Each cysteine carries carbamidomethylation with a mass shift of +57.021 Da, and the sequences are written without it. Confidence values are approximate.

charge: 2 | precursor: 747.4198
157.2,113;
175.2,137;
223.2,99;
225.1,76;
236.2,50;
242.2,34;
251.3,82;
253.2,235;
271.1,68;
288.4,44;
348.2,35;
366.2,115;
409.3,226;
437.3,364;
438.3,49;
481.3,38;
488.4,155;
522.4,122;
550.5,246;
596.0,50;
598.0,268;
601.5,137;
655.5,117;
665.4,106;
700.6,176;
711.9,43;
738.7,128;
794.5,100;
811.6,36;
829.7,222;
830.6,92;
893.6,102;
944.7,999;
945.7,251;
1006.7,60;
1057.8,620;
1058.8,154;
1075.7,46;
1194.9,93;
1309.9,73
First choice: ALDHIDEVISLIR (secure)
Monoisotopic mass: 1492.8249 Da; Mass error: +0.1 ppm; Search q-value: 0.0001; From protein: DNA gyrase subunit A (gyrA, Q9RT53); Position in protein: 383-395; Measured neutral mass: 1492.825 Da; Order not shown by the fragments: S10-L11
Fragment ions: 175.2 = y(1), 288.4 = y(2), 488.4 = y(4), 601.5 = y(5), 700.6 = y(6), 829.7 = y(7), 944.7 = y(8), 1057.8 = y(9), 1194.9 = y(10), 598.0 = y(10)^2+, 1309.9 = y(11), 655.5 = y(11)^2+, 711.9 = y(12)^2+, 437.3 = b(4), 550.5 = b(5), 665.4 = b(6), 794.5 = b(7), 893.6 = b(8), 1006.7 = b(9), 811.6 = y(7)-18, 1075.7 = b(10)-18, 409.3 = a(4), 522.4 = a(5), 157.2 = y(1)-18 or a(2), 738.7 = parent-18^2+, 438.3 = b(4) isotope, 830.6 = y(7) isotope, 945.7 = y(8) isotope, 1058.8 = y(9) isotope

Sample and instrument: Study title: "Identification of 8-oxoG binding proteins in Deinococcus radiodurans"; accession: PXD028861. Origin (species): Deinococcus radiodurans R1 = ATCC 13939 = DSM 20539. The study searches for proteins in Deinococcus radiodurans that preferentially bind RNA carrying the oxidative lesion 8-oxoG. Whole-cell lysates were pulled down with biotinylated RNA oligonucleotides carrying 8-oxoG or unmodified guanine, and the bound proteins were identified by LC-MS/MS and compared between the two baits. Recorded for this sample: strain: R1 (ATCC 13939); material: whole-cell lysate; genotype: wild type; treatment: 8-oxoG-modified RNA bait; medium: TGY; time: harvested at OD600 0.8; extract: RNA affinity pull-down eluate. Enzymatic digestion was performed using trypsin. The fragments were produced by HCD. Low-resolution MS/MS; allow 0.5 m/z on fragment masses.